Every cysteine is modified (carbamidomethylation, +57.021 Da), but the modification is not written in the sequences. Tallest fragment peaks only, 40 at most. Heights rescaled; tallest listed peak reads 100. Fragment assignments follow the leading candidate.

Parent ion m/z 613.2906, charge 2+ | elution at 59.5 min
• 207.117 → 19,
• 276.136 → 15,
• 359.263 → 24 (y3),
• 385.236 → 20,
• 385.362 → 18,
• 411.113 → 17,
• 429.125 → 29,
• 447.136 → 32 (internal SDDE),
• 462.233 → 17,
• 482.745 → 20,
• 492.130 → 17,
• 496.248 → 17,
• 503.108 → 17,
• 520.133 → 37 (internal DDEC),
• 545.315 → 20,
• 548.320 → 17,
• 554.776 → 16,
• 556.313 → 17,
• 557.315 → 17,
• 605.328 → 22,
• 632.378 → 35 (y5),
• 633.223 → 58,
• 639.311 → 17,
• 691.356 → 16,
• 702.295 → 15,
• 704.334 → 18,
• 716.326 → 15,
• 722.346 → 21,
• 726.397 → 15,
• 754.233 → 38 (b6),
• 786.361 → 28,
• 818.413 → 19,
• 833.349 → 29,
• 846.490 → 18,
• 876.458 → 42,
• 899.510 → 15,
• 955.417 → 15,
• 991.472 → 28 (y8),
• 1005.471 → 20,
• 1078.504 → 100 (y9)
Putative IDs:
1) FSDDECILVK	confident
Mods: only the fixed ones | Chemical formula: C53H84N12O19S | Explained intensity: 30% | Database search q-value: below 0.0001 | Protein: T-complex protein 1 subunit alpha (cct1, O94501) | Position in protein: 361-370 | Protein's organism: Schizosaccharomyces pombe | Precursor neutral mass: 1224.567 Da

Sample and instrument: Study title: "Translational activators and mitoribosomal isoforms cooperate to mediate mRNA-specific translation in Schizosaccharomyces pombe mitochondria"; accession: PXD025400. Biological source: Schizosaccharomyces pombe 927. Sample conditions: material: mitochondria; extract: anti-cMyc immunoprecipitate. Digestion enzyme: trypsin. MS/MS acquired on timsTOF Pro.